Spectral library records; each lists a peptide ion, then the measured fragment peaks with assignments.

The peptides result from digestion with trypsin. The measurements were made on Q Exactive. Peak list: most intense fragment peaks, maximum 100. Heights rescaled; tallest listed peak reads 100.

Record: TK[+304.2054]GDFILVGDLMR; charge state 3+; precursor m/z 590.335
[101.071 11] / [102.055 7] / [104.053 28] [immonium M] / [110.071 47]
[136.075 60] / [139.086 26] / [141.092 19] / [141.102 24]
[143.100 34] / [145.099 6] / [145.109 31] / [147.108 32]
[149.116 11] / [153.109 34] / [157.097 11] / [158.092 27] [y1-NH3]
[159.077 7] / [159.091 8] / [159.103 9] / [161.110 9]
[162.094 10] / [165.117 10] / [166.102 43] / [167.081 8]
[169.097 22] / [169.133 94] / [174.130 17] / [175.119 93] [y1]
[183.113 9] / [185.164 27] / [187.144 7] / [197.127 43]
[199.180 11] / [201.123 6] / [201.182 55] / [203.183 24]
[205.190 24] / [213.159 6] / [215.116 10] / [215.139 7]
[217.135 7] / [219.192 62] / [221.194 19] / [223.200 9]
[227.175 9] / [229.118 8] / [233.164 28] / [235.108 12]
[245.131 6] / [259.093 19] / [261.099 60] / [261.158 9]
[263.084 22] / [272.122 19] [internal-VGD] / [273.120 6] / [286.138 19] [internal-GDL]
[289.132 28] [y2-NH3] / [296.191 6] [b3^2] / [305.209 54] [whole tag] / [306.157 8] [y2]
[320.122 8] [internal-GDF] / [323.219 21] / [331.209 26] / [351.206 7]
[353.704 7] [b4^2] / [360.166 20] / [385.205 7] [internal-LVGD] / [387.733 19]
[388.131 32] / [388.282 7] / [418.290 10] / [419.242 89] [y3]
[427.238 8] [b5^2] / [434.249 30] / [451.315 74] / [460.251 11]
[461.292 25] / [487.194 6] / [517.322 7] [b2-NH3] / [531.287 58]
[531.364 9] / [534.270 7] [y4] / [534.346 9] [b2] / [575.268 7]
[605.352 12] [internal-K[+304.2054]GD] / [630.373 10] / [688.385 9] [b4-H2O] / [690.357 97] [y6]
[692.355 8] / [694.351 100] / [706.397 63] [b4] / [719.414 25]
[770.428 7] / [793.421 37] / [803.440 89] [y7] / [815.749 7]
[853.459 31] [b5] / [916.522 26] [y8] / [917.537 7] / [966.541 11] [b6]
P(correct): 99%

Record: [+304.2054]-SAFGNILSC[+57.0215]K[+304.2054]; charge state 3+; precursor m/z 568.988
[101.071 4] / [102.055 17] / [104.053 4] / [105.066 4]
[110.071 46] / [129.102 6] / [130.086 6] / [133.043 8] [immonium C(cam)]
[136.076 14] / [139.087 16] / [141.093 4] / [141.102 10]
[143.100 31] / [145.099 4] / [145.109 22] / [147.108 16]
[149.116 6] / [153.109 20] / [159.092 4] / [161.110 14]
[163.111 4] / [166.102 6] / [172.071 5] / [175.119 5]
[201.183 55] / [203.183 6] / [205.190 21] / [217.133 19]
[219.193 41] / [221.195 4] / [223.200 12] / [233.131 4]
[240.134 6] / [245.128 5] / [302.149 12] / [305.209 23] [whole tag]
[305.675 3] / [306.178 4] [y2^2] / [328.080 4] / [374.227 5]
[390.296 4] / [392.240 17] [b1] / [416.238 3] / [418.293 39]
[421.219 5] / [435.280 4] [a2] / [445.267 4] [b2-H2O] / [447.751 4]
[448.246 4] / [451.315 51] [y1] / [463.278 36] [b2] / [531.377 4]
[548.294 4] / [566.341 5] / [582.348 6] [a3] / [610.343 15] [b3]
[611.348 25] [y2] / [667.371 19] [b4] / [668.366 6] / [680.352 4]
[698.377 45] [y3] / [728.900 14] / [753.410 11] [a5] / [780.410 5]
[781.409 100] [b5] / [783.939 4] / [797.428 15] / [811.457 19] [y4]
[866.494 5] [a6] / [894.490 22] [b6]
P(correct): 99%